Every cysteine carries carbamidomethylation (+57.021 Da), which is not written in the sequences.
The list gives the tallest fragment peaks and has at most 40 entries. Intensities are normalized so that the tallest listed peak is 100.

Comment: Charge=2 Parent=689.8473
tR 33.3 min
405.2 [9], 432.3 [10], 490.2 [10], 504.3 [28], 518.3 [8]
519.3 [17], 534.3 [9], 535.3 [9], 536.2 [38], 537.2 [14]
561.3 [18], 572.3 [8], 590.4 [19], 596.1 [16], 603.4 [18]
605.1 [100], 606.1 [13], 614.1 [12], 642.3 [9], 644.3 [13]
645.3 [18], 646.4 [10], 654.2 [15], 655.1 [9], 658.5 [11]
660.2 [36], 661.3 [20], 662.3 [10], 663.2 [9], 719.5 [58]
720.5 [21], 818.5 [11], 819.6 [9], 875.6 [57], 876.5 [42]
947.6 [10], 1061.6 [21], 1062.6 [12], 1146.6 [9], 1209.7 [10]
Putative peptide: AVM(+15.99)DAGVEASVVSK 0.99
Matched intensity: 59%; Bond coverage: 8 of 13; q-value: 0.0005; Precursor neutral mass: 1377.680 Da
Fragment ions: 405.2 is a4, 432.3 is y4, 504.3 is b5, 519.3 is y5, 561.3 is b6, 590.4 is y6, 605.1 is y12(2+), 642.3 is b7-H2O, 660.2 is b7, 661.3 is b7 isotope, 719.5 is y7, 720.5 is y7 isotope, 818.5 is y8, 875.6 is y9, 947.6 is b10, 1061.6 is y11, 1062.6 is y11 isotope

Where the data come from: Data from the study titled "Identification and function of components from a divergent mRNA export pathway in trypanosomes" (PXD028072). organism=Trypanosoma cruzi Dm28c. Sample details: strain: Dm28c; genotype: wild type. Protease for the digest: trypsin. The instrument in this experiment was LTQ Orbitrap XL ETD. Expect fragment mass errors of up to 0.5 m/z.